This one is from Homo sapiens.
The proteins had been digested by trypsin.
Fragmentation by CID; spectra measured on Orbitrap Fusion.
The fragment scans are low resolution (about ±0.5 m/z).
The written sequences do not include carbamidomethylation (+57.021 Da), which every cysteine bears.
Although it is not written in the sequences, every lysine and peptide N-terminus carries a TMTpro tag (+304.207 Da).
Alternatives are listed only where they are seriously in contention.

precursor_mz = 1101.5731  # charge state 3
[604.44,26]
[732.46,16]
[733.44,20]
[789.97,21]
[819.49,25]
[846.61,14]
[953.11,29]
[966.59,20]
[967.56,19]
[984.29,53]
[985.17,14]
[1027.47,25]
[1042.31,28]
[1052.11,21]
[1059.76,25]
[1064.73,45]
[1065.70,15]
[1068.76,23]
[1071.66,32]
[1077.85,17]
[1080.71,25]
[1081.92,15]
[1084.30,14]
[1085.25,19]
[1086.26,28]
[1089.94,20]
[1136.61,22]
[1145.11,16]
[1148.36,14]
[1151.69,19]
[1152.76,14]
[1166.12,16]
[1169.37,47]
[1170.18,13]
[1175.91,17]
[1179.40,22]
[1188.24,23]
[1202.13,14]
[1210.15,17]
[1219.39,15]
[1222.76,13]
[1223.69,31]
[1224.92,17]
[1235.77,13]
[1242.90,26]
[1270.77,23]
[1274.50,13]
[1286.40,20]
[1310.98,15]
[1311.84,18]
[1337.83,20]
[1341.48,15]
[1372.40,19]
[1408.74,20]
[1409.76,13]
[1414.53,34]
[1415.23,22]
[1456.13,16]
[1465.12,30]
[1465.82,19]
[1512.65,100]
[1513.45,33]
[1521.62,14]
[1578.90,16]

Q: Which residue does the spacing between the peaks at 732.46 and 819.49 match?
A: The observed gap, 87.03, agrees with the residue mass of serine (S), 87.03.

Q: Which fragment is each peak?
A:
- y5, 604.44
- y6, 732.46
- b13^2, 789.97
- y7, 819.49
- b14^2, 846.61
- y8, 966.59
- b16^2, 984.29
- b7, 1080.71
- b8, 1151.69
- b8 isotope, 1152.76
- b19^2, 1169.37
- b9, 1222.76
- y10, 1223.69
- b20^2, 1242.90
- b21^2, 1286.40
- b10, 1337.83
- b22-H2O^2, 1341.48
- b11, 1408.74
- b11 isotope, 1409.76
- b23^2, 1414.53
- b24^2, 1465.12
- b12, 1465.82
- b25-H2O^2, 1512.65
- b25^2, 1521.62
- b13, 1578.90

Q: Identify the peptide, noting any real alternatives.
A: SSQSWSLAADAGLLQFLQEFSQQTISR
ID confidence: 99%
Other possibilities: none in contention